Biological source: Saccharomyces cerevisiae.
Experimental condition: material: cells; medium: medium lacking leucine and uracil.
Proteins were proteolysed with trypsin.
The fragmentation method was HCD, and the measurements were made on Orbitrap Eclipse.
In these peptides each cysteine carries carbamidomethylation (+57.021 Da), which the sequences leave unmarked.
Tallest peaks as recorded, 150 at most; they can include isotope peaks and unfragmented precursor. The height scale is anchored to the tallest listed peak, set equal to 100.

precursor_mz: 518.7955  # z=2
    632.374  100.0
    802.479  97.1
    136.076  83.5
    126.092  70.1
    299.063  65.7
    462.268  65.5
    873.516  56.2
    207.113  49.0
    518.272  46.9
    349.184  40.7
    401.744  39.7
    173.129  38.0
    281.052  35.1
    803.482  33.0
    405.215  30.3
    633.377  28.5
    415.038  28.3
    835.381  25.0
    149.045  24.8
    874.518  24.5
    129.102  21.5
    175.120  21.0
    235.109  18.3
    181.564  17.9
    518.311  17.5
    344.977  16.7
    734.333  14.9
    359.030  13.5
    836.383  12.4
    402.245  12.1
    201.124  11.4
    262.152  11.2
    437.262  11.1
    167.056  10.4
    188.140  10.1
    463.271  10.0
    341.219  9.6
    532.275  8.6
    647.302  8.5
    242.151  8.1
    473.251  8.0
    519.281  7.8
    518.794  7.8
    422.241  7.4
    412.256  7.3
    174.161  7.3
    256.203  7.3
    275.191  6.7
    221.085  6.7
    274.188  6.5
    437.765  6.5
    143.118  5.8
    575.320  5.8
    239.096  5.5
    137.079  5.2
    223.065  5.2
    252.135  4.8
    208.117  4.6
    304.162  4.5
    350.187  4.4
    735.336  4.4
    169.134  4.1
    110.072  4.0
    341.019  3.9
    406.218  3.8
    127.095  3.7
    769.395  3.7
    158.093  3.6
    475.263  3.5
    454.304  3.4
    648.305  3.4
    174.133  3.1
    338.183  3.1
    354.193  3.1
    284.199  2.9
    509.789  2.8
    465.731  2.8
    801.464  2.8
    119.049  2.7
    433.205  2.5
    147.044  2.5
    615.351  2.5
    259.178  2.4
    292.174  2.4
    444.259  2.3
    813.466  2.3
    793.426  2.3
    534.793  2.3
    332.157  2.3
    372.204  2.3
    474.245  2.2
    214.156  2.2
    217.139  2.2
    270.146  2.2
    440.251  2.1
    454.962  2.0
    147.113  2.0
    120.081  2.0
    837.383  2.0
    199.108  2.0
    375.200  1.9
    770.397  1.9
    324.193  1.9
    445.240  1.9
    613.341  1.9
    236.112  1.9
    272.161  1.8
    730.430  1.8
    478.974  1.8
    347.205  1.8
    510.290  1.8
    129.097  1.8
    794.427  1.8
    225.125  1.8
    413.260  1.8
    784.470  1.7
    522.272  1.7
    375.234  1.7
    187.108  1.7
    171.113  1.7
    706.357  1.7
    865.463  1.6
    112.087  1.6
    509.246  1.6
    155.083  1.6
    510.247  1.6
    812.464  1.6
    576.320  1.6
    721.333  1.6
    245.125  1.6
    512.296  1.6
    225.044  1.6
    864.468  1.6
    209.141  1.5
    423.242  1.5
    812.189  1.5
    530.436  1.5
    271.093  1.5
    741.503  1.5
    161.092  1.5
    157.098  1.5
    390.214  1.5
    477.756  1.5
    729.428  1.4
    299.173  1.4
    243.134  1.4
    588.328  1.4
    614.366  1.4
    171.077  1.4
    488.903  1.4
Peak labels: 112.087: imm R-NH3 | 126.092: imm K(ac)-NH3 | 127.095: imm K(ac)-NH3 isotope | 136.076: imm Y | 137.079: imm Y isotope | 143.118: imm K(ac) | 158.093: y1-NH3 | 173.129: int. LS-CO | 174.133: int. LS-CO isotope | 175.120: y1 | 201.124: int. LS | 207.113: a2 | 208.117: a2 isotope | 214.156: int. AK(ac)-CO | 235.109: b2 | 236.112: b2 isotope | 242.151: int. AK(ac) | 245.125: y2-NH3 | 256.203: int. K(ac)L-CO | 262.152: y2 | 284.199: int. K(ac)L | 332.157: y3-NH3 | 341.219: int. K(ac)K(ac) | 349.184: y3 | 350.187: y3 isotope | 401.744: y6++ | 402.245: y6++ isotope | 405.215: b3 | 406.218: b3 isotope | 412.256: int. AK(ac)K(ac) | 413.260: int. AK(ac)K(ac) isotope | 437.262: y7++ | 437.765: y7++ isotope | 444.259: y4-H2O | 445.240: y4-NH3 | 454.304: int. K(ac)K(ac)L | 462.268: y4 | 463.271: y4 isotope | 509.789: p-H2O++ | 510.290: p-H2O++ isotope | 518.794: p++ | 575.320: b4 | 576.320: b4 isotope | 614.366: y5-H2O | 615.351: y5-NH3 | 632.374: y5 | 633.377: y5 isotope | 784.470: y6-H2O | 802.479: y6 | 803.482: y6 isotope | 873.516: y7 | 874.518: y7 isotope
Putative peptide: YAK(ac)K(ac)LSSR
Reliability: high
Competing matches: none
Modifications: acetylation on K3 and acetylation on K4
Molecular formula: C46H77N13O14
Intensity explained: 62%
Protein match: Uncharacterized protein RSN1 (RSN1, Q03516)
Species: Saccharomyces cerevisiae
Measured neutral mass: 1035.576 Da
Residues whose order the peaks leave open: none